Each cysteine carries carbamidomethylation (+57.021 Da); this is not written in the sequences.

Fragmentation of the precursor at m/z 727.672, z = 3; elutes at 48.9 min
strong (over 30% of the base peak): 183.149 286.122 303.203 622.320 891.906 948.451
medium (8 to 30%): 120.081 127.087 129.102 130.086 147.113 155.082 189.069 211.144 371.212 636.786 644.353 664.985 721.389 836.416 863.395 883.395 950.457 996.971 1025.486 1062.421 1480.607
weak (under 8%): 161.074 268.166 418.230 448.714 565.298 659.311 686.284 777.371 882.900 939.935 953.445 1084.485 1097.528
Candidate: MGPLGGDRGNEFNDVGFDGVK
Conf.: firm, 99%
Modifications: none
Formula: C93H141N27O32S
Calculated monoisotopic mass: 2179.9957 Da
Matched intensity: 87%
Precursor neutral mass: 2179.994 Da
Order taken from the database: G6-D7, R8-E11, G19-V20
Assigned peaks:
120.081: Imm-F
127.087: internal GP-CO
129.102: y1-H2O
130.086: y1-NH3
147.113: y1
155.082: internal GP
161.074: a2
183.149: internal PL-CO
189.069: b2
211.144: internal PL
268.166: internal GPL
286.122: b3
303.203: y3
418.230: y4
565.298: y5
622.320: y6
664.985: y19^3
721.389: y7
777.371: y14^2
836.416: y8
863.395: y16^2
882.900: y17-H2O^2
883.395: y17-NH3^2
891.906: y17^2
939.935: y18-NH3^2
948.451: y18^2
950.457: y9
996.971: y19^2
1025.486: y20^2
1084.485: b11
1097.528: y10

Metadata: Sample details: organism: Brassica napus; material: rapeseed protein isolate; extract: alkaline extraction, acid precipitation, soluble at pH 7.2, ultrafiltration 3 kDa. The protein sample was treated with trypsin for digestion. These are HCD spectra acquired on Orbitrap Exploris 480.